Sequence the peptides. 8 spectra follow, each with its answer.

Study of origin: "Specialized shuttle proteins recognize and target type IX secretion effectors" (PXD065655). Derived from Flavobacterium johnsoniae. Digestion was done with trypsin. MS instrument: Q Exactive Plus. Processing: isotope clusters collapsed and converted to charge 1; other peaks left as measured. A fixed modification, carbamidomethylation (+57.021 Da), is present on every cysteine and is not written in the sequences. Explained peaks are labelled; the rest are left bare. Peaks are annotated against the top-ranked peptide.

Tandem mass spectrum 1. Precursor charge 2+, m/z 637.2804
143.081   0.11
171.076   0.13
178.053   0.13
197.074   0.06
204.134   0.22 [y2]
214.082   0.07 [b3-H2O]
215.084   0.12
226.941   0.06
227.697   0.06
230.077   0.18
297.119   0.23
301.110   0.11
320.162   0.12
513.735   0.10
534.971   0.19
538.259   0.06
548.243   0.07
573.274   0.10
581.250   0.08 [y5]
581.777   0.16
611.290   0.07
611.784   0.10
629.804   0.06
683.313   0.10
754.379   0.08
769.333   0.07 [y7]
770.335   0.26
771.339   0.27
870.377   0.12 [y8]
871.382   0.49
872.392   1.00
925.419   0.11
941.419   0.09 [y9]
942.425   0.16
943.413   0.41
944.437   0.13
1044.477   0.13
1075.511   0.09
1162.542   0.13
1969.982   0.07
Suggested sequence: GSSTATSTDFDGK 90%
Molecular formula: C51H80N14O24
Monoisotopic mass: 1272.5470 Da
Cleavages seen: 5 of 12
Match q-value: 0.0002

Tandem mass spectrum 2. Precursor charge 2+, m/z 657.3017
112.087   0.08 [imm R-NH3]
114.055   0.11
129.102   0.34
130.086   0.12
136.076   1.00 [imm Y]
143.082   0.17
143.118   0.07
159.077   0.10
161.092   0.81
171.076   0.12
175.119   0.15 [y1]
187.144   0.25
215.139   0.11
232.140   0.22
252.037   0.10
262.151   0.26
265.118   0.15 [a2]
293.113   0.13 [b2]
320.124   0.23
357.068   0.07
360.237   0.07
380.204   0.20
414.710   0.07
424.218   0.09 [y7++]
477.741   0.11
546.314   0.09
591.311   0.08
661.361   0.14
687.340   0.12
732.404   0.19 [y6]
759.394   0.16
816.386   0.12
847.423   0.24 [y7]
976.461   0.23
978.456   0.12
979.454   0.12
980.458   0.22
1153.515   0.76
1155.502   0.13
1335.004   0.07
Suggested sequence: EYSSDKAETQR 90%
Molecular formula: C53H84N16O23
Monoisotopic mass: 1312.5895 Da
Cleavages seen: 4 of 10
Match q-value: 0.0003
Taxon: Flavobacterium johnsoniae

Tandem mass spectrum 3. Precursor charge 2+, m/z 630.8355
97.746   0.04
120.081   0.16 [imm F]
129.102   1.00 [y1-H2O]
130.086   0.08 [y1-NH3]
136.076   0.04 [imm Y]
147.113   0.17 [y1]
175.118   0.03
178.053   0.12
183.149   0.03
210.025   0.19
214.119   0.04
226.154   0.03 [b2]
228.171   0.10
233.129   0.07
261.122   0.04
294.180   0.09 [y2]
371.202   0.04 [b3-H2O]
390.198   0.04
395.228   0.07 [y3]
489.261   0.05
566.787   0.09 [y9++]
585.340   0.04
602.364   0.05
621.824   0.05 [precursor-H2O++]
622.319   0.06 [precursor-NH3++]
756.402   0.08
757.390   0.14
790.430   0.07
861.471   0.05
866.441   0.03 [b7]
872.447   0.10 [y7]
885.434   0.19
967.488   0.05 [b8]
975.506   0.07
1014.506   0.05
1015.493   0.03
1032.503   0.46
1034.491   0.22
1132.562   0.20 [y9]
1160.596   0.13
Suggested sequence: KPYNYSITFK 99%
Molecular formula: C61H89N13O16
Monoisotopic mass: 1259.6550 Da
Cleavages seen: 6 of 9
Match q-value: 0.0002
Taxon: Flavobacterium johnsoniae

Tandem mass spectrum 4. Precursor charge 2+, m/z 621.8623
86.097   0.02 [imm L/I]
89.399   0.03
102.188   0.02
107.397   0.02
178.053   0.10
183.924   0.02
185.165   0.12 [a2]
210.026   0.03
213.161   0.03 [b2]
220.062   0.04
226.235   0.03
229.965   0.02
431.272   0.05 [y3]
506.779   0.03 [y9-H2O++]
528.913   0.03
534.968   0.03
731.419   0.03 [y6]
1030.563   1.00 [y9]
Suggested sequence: LVPTTGKDQRK 90%
Molecular formula: C53H95N17O17
Monoisotopic mass: 1241.7092 Da
Cleavages seen: 3 of 10
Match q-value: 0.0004
Taxon: Flavobacterium johnsoniae

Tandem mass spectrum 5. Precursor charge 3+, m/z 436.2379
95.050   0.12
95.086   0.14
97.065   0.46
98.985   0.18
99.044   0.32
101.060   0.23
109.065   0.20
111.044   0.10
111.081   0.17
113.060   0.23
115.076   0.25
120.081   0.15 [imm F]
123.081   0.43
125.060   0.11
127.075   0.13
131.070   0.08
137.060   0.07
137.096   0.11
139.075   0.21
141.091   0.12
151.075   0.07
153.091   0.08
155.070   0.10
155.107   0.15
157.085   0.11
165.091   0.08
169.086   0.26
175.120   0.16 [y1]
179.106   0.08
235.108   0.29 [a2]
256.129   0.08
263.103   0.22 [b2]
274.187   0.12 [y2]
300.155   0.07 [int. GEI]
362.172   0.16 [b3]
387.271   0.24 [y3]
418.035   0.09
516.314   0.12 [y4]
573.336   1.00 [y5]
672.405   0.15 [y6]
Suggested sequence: DFVSSVVGEIVR 99%
Molecular formula: C58H95N15O19
Monoisotopic mass: 1305.6929 Da
Cleavages seen: 8 of 11
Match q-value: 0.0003
Taxon: Flavobacterium johnsoniae

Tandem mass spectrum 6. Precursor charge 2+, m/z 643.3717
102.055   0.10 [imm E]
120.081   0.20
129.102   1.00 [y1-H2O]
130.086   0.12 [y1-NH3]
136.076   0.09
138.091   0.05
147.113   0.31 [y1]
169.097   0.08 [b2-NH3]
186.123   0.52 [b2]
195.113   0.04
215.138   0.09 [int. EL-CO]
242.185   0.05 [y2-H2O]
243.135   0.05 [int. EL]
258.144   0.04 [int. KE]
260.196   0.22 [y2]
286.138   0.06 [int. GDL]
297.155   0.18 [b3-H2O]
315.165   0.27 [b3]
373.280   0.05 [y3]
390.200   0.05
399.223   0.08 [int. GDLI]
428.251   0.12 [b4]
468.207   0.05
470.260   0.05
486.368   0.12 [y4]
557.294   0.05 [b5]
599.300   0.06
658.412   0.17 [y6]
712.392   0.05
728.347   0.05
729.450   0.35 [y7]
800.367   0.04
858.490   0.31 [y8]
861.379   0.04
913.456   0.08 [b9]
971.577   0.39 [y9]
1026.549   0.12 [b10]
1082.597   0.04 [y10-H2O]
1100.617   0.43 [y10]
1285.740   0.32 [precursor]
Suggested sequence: GKELEAGDLILK 99%
Molecular formula: C57H100N14O19
Monoisotopic mass: 1284.7289 Da
Cleavages seen: 9 of 11
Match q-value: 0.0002
Taxon: Flavobacterium johnsoniae

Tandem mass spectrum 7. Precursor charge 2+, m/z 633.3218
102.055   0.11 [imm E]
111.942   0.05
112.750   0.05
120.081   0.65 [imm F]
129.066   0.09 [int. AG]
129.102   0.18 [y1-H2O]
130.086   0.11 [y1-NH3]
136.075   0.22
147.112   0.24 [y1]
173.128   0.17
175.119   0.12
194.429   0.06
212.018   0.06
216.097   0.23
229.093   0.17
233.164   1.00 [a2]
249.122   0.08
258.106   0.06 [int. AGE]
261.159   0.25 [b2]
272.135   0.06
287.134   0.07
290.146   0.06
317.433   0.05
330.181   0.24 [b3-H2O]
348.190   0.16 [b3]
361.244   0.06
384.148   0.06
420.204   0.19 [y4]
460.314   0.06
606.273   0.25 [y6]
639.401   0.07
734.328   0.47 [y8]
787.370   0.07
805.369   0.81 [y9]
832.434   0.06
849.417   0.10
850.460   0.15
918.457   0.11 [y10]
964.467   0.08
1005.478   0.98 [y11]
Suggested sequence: FISIAGAGESADK 99%
Molecular formula: C55H88N14O20
Monoisotopic mass: 1264.6299 Da
Cleavages seen: 7 of 12
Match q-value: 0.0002
Taxon: Flavobacterium johnsoniae

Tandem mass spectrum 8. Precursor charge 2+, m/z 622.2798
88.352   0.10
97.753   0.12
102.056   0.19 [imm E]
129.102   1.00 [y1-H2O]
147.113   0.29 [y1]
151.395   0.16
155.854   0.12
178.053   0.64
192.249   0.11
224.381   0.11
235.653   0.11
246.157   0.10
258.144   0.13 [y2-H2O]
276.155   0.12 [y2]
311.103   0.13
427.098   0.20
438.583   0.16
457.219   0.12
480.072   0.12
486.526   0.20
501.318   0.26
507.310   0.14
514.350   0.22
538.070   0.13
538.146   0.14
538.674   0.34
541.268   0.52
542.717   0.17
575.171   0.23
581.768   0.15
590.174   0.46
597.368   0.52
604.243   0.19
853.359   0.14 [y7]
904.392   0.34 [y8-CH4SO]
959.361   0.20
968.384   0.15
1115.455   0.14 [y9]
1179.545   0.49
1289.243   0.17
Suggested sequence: KFDEM[+15.9949]TAEEK 90%
Molecular formula: C52H82N12O21S
Monoisotopic mass: 1242.5438 Da
Cleavages seen: 4 of 9
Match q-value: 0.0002
Taxon: Flavobacterium johnsoniae